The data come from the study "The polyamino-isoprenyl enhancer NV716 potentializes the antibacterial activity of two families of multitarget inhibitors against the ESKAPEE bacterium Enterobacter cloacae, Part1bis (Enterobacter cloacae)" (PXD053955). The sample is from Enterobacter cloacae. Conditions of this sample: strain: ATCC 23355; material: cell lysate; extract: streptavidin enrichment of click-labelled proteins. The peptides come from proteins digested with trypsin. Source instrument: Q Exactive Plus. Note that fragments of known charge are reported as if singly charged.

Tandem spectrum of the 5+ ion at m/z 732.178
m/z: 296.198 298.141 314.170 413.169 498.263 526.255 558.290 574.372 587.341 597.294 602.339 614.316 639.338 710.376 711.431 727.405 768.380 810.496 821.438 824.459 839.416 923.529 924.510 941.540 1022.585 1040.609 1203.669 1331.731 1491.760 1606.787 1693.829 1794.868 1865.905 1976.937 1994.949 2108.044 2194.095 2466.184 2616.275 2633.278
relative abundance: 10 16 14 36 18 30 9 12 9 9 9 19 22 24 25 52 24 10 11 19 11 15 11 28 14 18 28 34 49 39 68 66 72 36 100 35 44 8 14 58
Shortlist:
1) LAEVSNLPVVPAEDLIEATSDC[+57.0215]GAYVMVHSALKR isolated at M+2 - confident, 99%
PTMs: carbamidomethylation on C22; Formula: C159H260N42O52S2; Explained intensity: 88%; Bond coverage: 20 of 33; Order not shown by the fragments: L1-E3, V4-N6, P11-L15, G23-A24, S30-R34
Marked peaks: internal PVV (296.198), internal PAE (298.141), b3 (314.170), internal PAED (413.169), internal PAEDL (526.255), y5 (574.372), b6-17 (597.294), y10^2 (602.339), b6 (614.316), internal PAEDLI (639.338), b7-17 (710.376), y6 (711.431), b7 (727.405), y7 (810.496), b8 (824.459), b9 (923.529), y8-17 (924.510), y8 (941.540), b10 (1022.585), y9 (1040.609), y10 (1203.669), y12 (1331.731), y13 (1491.760), y14 (1606.787), y15 (1693.829), y16 (1794.868), y17 (1865.905), y18-18 (1976.937), y18 (1994.949), y19 (2108.044), y24-17 (2616.275), y24 (2633.278)